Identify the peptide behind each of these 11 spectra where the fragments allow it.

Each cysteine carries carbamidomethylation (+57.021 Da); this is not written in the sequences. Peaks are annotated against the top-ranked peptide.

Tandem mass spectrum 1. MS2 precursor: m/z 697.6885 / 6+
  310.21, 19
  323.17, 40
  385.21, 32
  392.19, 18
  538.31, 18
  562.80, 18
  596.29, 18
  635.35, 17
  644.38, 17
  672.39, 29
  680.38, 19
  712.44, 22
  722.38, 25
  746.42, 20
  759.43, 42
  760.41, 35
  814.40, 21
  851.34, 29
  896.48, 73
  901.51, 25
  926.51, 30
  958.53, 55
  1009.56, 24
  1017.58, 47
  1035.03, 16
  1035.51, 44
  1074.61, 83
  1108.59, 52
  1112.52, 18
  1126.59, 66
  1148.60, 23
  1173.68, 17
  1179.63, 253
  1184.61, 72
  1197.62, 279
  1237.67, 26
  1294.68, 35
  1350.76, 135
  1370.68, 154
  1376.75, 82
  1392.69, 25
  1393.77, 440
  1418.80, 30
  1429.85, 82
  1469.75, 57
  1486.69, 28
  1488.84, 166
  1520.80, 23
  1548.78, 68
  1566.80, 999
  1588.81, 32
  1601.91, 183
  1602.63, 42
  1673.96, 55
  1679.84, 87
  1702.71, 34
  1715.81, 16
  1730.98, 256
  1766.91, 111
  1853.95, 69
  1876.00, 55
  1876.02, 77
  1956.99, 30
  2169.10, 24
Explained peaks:
1184.61 y10
1370.68 y12 +AD
1469.75 y13 +V
1566.80 y14 +P
1766.91 y16 +SI
1853.95 y17 +S
1035.03 y19^2+ +NT
926.51 b8
1126.59 b10 +EA
1197.62 b11 +A
1294.68 b12 +P
760.41 b14^2+ +PQ
1679.84 b15 +C
1548.78 y14-H2O
680.38 b6-H2O
1108.59 b10-H2O
1179.63 b11-H2O
310.21 internal-IPV
323.17 internal-PPQ
385.21 internal-SSIP
596.29 internal-PPQCI
Peptide: HKLFTALDEAAPPQCIFATNTSSIPVADISSVTNRHDR as its M+1 isotope
Confidence: 85%
Lower-ranked matches: another sequence or form 15%
Calculated monoisotopic mass: 4179.0807 Da; Intensity explained: 50%; Protein's organism: Nematostella vectensis

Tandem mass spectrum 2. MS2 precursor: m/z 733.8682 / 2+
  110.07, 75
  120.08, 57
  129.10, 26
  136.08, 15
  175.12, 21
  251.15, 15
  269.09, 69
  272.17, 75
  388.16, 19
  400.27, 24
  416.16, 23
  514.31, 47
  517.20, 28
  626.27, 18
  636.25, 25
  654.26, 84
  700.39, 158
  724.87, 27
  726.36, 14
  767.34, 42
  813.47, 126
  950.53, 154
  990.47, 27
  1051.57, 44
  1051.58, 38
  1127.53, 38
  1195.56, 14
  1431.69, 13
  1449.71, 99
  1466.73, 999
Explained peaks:
175.12 y1 +R
272.17 y2 +P
400.27 y3 +K
514.31 y4 +N
700.39 y5 +W
813.47 y6 +L
950.53 y7 +H
1051.58 y8 +T
269.09 b3 +N[-17.0265]NG
416.16 b4 +F
517.20 b5 +T
654.26 b6 +H
767.34 b7 +L
1195.56 b10 +WNK
636.25 b6-H2O
388.16 a4
626.27 a6
1466.73 precursor
251.15 internal-HL
110.07 Imm-H
120.08 Imm-F
Peptide: N[-17.0265]NGFTHLWNKPR
Confidence: 35%
Lower-ranked matches: NN[-17.0265]GFTHLWNKPR 35%; another sequence or form 30%
The fragments leave the site open.

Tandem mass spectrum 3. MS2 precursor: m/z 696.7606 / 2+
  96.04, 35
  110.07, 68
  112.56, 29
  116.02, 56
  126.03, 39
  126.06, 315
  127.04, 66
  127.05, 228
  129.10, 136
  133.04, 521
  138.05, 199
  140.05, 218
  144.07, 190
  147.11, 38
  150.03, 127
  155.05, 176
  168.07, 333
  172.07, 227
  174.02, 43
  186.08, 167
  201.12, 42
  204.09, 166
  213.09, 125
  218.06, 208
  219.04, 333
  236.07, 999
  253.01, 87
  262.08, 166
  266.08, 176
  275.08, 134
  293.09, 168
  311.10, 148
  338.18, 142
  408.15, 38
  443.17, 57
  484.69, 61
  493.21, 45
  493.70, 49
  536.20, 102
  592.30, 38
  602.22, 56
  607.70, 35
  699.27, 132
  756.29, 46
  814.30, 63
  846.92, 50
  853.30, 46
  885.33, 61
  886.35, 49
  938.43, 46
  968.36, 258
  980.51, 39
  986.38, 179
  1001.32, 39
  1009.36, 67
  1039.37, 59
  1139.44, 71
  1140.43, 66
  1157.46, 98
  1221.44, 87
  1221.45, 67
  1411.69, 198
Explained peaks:
236.07 y2 +CG
408.15 y4 +AT
1221.45 y11
172.07 b2 +GN
1157.46 b11
218.06 y2-H2O
602.22 y11-H2O^2+
155.05 b2-NH3
1039.37 b10-NH3
1139.44 b11-H2O
1140.43 b11-NH3
699.27 internal-PDGEHY
110.07 Imm-H
133.04 Imm-C(cam)
Peptide: GNPDGEHYDATCG
Confidence: 80%
Lower-ranked matches: another sequence or form 20%

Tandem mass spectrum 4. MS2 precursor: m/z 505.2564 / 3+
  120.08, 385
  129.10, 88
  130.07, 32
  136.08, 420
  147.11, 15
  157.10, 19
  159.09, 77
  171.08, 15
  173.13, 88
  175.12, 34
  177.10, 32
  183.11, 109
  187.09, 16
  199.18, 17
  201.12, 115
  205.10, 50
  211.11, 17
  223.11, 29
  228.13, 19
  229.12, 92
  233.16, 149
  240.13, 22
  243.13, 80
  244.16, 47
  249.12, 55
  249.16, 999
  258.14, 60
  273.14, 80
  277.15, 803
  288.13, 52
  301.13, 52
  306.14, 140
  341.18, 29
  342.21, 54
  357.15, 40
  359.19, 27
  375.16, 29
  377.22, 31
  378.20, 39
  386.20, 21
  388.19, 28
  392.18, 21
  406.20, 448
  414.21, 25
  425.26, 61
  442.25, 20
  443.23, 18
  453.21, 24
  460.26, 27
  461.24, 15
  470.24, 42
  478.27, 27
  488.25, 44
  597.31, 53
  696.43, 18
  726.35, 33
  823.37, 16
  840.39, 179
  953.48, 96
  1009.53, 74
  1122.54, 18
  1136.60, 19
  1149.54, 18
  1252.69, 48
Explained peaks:
175.12 y1 +R
425.26 y3 +HL
597.31 y5 +GD
726.35 y6 +E
840.39 y7 +N
953.48 y8 +I
823.37 y7-NH3
1122.54 y9-NH3
233.16 a2
120.08 Imm-F
159.09 Imm-W
Peptide: FLNWINEGDHLR
Confidence: 90%
Calculated monoisotopic mass: 1512.7474 Da; Precursor mass error: +0.0 ppm; Intensity explained: 19%; Protein's organism: Nematostella vectensis; Cleavage: one end was not made by the enzyme

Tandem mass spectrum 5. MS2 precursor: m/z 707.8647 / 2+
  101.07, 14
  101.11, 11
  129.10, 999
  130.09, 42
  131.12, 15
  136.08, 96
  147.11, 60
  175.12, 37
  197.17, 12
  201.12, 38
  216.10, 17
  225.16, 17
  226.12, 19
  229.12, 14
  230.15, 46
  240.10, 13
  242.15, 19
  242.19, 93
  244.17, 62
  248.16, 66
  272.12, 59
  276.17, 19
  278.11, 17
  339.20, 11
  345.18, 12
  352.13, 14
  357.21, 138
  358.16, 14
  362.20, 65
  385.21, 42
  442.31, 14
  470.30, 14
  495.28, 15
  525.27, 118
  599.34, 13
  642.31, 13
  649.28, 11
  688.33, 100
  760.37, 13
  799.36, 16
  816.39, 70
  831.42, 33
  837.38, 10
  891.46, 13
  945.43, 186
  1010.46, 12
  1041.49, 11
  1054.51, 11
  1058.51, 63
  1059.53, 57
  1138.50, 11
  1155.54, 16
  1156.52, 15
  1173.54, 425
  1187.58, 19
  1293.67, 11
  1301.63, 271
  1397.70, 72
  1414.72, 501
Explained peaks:
147.11 y1 +K
248.16 y2 +T
362.20 y3 +N
525.27 y4 +Y
688.33 y5 +Y
816.39 y6 +Q
945.43 y7 +E
1058.51 y8 +I
1173.54 y9 +D
1301.63 y10 +K
242.19 b2 +LK
357.21 b3 +D
470.30 b4 +I
599.34 b5 +E
129.10 y1-H2O
130.09 y1-NH3
230.15 y2-H2O
345.18 y3-NH3
799.36 y6-NH3
1041.49 y8-NH3
1155.54 y9-H2O
1156.52 y9-NH3
642.31 y10-H2O^2+
225.16 b2-NH3
339.20 b3-H2O
1414.72 precursor
201.12 internal-DI-CO
216.10 internal-NT
229.12 internal-DI
278.11 internal-YN
358.16 internal-DIE
101.07 Imm-Q
101.11 Imm-K
136.08 Imm-Y
Peptide: LKDIEQYYNTK
Confidence: 99%
Calculated monoisotopic mass: 1413.7140 Da; Precursor mass error: +0.6 ppm; Intensity explained: 85%; Protein's organism: Nematostella vectensis; Cleavage: one end was not made by the enzyme

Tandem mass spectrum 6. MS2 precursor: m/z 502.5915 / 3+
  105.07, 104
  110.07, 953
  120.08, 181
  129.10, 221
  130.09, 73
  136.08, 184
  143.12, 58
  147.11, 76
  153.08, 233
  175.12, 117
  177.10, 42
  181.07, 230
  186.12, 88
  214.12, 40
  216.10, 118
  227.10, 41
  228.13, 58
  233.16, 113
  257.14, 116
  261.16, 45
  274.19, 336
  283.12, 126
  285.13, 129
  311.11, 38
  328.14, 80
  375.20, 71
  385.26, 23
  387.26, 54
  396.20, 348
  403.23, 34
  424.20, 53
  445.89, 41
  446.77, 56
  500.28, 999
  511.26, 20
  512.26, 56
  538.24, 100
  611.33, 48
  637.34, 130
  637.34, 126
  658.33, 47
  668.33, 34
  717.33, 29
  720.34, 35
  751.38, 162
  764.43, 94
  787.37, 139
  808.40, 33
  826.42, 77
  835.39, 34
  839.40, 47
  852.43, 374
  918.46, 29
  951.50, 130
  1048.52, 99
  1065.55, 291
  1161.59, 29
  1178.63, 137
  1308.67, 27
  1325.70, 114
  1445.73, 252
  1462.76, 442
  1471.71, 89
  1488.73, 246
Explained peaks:
175.12 y1 +R
274.19 y2 +V
403.23 y3 +E
500.28 y4 +P
637.34 y5 +H
751.38 y6 +N
852.43 y7 +T
951.50 y8 +V
1065.55 y9 +N
1178.63 y10 +I
1325.70 y11 +F
181.07 b1 +[+43.0058]-H
328.14 b2 +F
835.39 y7-NH3
1048.52 y9-NH3
1161.59 y10-NH3
1308.67 y11-NH3
538.24 b4-NH3
153.08 a1
186.12 internal-NV-CO
214.12 internal-NV
216.10 internal-TN
227.10 internal-PE
228.13 internal-IN
233.16 internal-FI-CO
261.16 internal-FI
375.20 internal-FIN
110.07 Imm-H
120.08 Imm-F
Peptide: [+43.0058]-HFINVTNHPEVR
Confidence: 90%
Calculated monoisotopic mass: 1504.7535 Da; Precursor mass error: -0.6 ppm; Intensity explained: 60%; Protein's organism: Nematostella vectensis

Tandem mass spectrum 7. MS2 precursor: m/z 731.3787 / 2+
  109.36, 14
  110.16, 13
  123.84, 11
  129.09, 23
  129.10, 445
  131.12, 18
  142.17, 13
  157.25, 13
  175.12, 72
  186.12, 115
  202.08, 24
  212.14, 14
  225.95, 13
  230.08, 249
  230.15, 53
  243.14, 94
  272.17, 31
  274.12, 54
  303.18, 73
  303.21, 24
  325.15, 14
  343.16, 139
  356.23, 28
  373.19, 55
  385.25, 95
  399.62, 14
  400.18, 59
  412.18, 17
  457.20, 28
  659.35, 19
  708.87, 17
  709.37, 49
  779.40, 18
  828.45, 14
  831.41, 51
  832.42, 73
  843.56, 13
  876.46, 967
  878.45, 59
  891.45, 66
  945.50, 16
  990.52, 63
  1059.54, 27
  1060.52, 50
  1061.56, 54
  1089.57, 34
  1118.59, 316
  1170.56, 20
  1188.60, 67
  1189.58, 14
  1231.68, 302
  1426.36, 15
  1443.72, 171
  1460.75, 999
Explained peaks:
175.12 y1 +R
303.18 y3 +GA
779.40 y7
876.46 y8 +P
1118.59 y11 +GGK
1231.68 y12 +L
230.08 b2 +ND
343.16 b3 +L
400.18 b4 +G
457.20 b5 +G
325.15 b3-H2O
202.08 a2
1460.75 precursor
186.12 internal-GK
243.14 internal-GGK
356.23 internal-LGGK
Peptide: NDLGGKPFSLEGAR as its M+1 isotope
Confidence: 99%
Calculated monoisotopic mass: 1459.7419 Da; Intensity explained: 66%; Protein's organism: Nematostella vectensis

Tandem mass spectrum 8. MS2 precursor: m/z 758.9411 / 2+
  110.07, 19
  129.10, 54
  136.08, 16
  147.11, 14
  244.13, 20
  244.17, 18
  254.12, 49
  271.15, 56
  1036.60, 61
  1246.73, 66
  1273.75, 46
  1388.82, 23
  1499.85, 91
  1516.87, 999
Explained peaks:
244.13 y2 +PQ
1036.60 y9
1246.73 y11 +PI
271.15 b2 +NR
1273.75 b11
254.12 b2-NH3
1516.87 precursor
Peptide: NRPIPPPFVVRPQ
Confidence: 90%
Calculated monoisotopic mass: 1515.8674 Da; Precursor mass error: +0.2 ppm; Intensity explained: 85%; Protein's organism: Nematostella vectensis; Cleavage: one end was not made by the enzyme

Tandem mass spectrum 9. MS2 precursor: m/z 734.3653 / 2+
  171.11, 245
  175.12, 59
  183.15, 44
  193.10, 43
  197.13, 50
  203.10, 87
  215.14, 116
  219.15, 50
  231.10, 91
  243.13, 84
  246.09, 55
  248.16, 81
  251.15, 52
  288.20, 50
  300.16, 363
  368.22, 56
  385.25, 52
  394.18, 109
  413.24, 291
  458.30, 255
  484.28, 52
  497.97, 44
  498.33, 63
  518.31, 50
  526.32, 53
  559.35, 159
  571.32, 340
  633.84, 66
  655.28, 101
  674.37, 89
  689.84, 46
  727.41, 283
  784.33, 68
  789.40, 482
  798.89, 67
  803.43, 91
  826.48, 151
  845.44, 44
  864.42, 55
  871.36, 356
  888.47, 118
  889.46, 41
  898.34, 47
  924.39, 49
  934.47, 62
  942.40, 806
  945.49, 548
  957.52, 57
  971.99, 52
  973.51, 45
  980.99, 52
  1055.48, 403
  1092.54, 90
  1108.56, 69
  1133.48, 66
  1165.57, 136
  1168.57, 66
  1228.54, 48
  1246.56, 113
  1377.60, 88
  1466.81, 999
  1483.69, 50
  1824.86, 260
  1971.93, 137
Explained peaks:
394.18 y3 +CSK
655.28 y5 +NF
784.33 y6 +E
871.36 y7 +S
942.40 y8 +A
1055.48 y9 +I
1168.57 y10 +L
171.11 b2 +GL
300.16 b3 +E
413.24 b4 +L
526.32 b5 +I
924.39 y8-H2O
385.25 a4
498.33 a5
Peptide: GLELIASENFCSK
Confidence: 90%
Calculated monoisotopic mass: 1466.7075 Da; Precursor mass error: +5.8 ppm; Intensity explained: 33%; Protein's organism: Nematostella vectensis

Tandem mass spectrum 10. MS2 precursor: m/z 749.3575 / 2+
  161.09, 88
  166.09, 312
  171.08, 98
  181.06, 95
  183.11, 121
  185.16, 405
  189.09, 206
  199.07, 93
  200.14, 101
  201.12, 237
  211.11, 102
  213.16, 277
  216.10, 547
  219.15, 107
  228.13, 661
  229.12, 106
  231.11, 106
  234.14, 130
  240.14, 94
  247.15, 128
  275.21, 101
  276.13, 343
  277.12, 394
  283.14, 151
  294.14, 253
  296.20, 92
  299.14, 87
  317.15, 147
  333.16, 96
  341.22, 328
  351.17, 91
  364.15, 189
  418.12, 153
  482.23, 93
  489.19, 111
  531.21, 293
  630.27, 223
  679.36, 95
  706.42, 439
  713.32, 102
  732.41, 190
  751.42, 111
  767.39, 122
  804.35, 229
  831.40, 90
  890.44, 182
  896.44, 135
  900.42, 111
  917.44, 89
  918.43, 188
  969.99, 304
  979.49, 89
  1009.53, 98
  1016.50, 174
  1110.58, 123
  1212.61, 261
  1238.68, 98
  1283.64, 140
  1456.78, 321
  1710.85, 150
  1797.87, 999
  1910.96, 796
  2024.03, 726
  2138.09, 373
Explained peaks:
166.09 y1 +F
294.14 y2 +Q
482.23 y4 +TS
213.16 b2 +LV
804.35 b7
917.44 b8 +I
1016.50 b9 +V
276.13 y2-H2O
277.12 y2-NH3
364.15 y3-NH3
185.16 a2
Peptide: LVSSPCCIVTSQF
Confidence: 99%
Calculated monoisotopic mass: 1496.7003 Da; Precursor mass error: +0.1 ppm; Intensity explained: 20%; Protein's organism: Nematostella vectensis; Cleavage: one end was not made by the enzyme

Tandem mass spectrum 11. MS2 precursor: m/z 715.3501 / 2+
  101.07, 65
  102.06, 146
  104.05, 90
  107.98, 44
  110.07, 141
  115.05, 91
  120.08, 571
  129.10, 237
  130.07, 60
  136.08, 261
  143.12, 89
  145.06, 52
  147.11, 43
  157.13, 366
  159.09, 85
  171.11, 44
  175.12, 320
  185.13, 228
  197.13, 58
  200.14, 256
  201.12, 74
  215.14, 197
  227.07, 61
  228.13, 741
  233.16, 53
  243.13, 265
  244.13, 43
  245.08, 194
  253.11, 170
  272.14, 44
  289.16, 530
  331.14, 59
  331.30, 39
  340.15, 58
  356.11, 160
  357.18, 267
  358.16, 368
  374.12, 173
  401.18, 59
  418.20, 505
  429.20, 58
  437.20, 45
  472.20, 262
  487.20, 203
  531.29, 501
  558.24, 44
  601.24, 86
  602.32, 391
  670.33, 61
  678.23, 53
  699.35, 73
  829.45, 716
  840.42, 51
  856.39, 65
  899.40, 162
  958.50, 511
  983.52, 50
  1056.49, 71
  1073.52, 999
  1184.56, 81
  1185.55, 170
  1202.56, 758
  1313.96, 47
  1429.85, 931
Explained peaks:
175.12 y1 +R
289.16 y2 +N
418.20 y3 +E
531.29 y4 +L
602.32 y5 +A
829.45 y7 +LN
958.50 y8 +E
1073.52 y9 +D
1202.56 y10 +E
115.05 b1 +[+43.0058]-A
228.13 b2 +I
357.18 b3 +E
472.20 b4 +D
601.24 b5 +E
899.40 b8 +LNA
272.14 y2-NH3
401.18 y3-NH3
699.35 y6-NH3
1056.49 y9-NH3
1184.56 y10-H2O
1185.55 y10-NH3
200.14 a2
157.13 internal-AL-CO
185.13 internal-AL
215.14 internal-IE-CO
227.07 internal-ED-H2O
243.13 internal-IE
245.08 internal-ED
340.15 internal-IED-H2O
356.11 internal-EDE-H2O
358.16 internal-IED
374.12 internal-EDE
487.20 internal-IEDE
102.06 Imm-E
Peptide: [+43.0058]-AIEDELNALENR
Confidence: 85%
Lower-ranked matches: another sequence or form 15%
Calculated monoisotopic mass: 1428.6845 Da; Precursor mass error: +0.8 ppm; Intensity explained: 73%; Protein's organism: Nematostella vectensis

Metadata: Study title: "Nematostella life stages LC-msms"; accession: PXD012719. This one is from Nematostella vectensis. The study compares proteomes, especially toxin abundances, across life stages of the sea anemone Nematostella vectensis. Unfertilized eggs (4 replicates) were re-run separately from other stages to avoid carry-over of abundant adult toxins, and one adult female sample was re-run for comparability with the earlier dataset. The protease used was trypsin. These spectra were measured on Q Exactive. Processing: isotope clusters collapsed and converted to charge 1; other peaks left as measured.